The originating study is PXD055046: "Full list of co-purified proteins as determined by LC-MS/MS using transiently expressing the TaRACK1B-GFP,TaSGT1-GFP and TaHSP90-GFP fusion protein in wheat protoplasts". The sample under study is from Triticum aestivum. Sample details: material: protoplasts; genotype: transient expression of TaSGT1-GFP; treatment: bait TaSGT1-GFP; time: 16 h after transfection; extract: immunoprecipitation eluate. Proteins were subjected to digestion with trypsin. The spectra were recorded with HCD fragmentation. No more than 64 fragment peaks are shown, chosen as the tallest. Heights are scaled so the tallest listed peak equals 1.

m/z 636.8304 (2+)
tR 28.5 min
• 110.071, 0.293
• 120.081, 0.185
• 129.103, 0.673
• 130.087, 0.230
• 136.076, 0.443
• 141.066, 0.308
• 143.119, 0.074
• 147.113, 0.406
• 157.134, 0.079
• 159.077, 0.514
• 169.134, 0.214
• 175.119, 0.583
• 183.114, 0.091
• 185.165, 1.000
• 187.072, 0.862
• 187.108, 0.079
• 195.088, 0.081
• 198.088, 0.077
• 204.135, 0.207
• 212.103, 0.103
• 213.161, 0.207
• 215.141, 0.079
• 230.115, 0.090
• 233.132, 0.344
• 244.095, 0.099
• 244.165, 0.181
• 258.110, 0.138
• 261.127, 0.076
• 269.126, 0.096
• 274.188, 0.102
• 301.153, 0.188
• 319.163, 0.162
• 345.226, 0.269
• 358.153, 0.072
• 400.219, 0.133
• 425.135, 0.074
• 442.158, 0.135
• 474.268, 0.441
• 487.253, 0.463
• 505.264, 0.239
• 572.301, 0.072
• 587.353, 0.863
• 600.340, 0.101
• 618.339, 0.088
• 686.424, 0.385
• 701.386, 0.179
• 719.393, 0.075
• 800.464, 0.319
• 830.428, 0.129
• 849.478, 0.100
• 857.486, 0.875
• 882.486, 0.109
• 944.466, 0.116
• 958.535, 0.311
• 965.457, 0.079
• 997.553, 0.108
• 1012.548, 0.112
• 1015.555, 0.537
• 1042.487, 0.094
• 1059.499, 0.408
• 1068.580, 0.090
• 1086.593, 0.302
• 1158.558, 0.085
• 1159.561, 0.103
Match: GEAGTGNVIEAVR, 99%
Mods: none
Formula: C52H89N17O20
Theoretical neutral mass: 1271.6470 Da
Error: -0.6 ppm
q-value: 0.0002
Observed mass: 1271.646 Da
Interpreted peaks: 175.119: y1, 274.188: y2, 345.226: y3, 474.268: y4, 587.353: y5, 686.424: y6, 800.464: y7, 857.486: y8, 958.535: y9, 1015.555: y10, 1086.593: y11, 187.072: b2, 258.110: b3, 997.553: y10-H2O, 1068.580: y11-H2O, 159.077: a2, 230.115: a3, 185.165: internal VI-CO, 213.161: internal VI